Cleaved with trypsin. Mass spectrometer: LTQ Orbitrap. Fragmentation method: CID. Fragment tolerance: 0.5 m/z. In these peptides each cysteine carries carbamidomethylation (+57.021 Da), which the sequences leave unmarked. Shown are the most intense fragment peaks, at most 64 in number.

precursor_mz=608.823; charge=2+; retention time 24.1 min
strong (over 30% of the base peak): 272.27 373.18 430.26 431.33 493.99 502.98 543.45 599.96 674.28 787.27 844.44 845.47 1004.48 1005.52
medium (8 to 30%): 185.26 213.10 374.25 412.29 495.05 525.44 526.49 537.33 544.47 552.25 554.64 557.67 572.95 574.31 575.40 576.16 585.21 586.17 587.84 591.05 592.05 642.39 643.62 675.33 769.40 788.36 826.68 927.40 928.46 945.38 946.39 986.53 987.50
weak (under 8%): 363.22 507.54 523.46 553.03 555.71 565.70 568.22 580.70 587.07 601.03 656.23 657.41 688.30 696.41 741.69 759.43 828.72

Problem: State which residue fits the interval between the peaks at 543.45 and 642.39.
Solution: Difference 98.94, in line with valine (V) (residue mass 99.07).

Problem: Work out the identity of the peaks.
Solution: 185.26 [a2]; 213.10 [b2]; 272.27 [y2 or y5^2+]; 373.18 [y3 or b3]; 412.29 [y4-18]; 430.26 [y4]; 431.33 [y4 isotope]; 502.98 [y9^2+]; 543.45 [y5]; 544.47 [y5 isotope]; 552.25 [y10^2+]; 599.96 [p-18^2+]; 642.39 [y6]; 656.23 [b6-18]; 674.28 [b6]; 675.33 [b6 isotope]; 759.43 [a7]; 769.40 [b7-18]; 787.27 [b7]; 788.36 [b7 isotope]; 844.44 [y8]; 845.47 [y8 isotope]; 927.40 [b9-18]; 928.46 [b9-18 isotope]; 945.38 [b9]; 946.39 [b9 isotope]; 1004.48 [y9]; 1005.52 [y9 isotope]

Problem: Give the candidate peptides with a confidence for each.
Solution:
1. IVCSDVIGTPR: 99%

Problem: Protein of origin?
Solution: Protein kinase, putative (Tb10.61.1900, Q388C7), residues 226 to 236.

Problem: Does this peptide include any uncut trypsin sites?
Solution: There are none.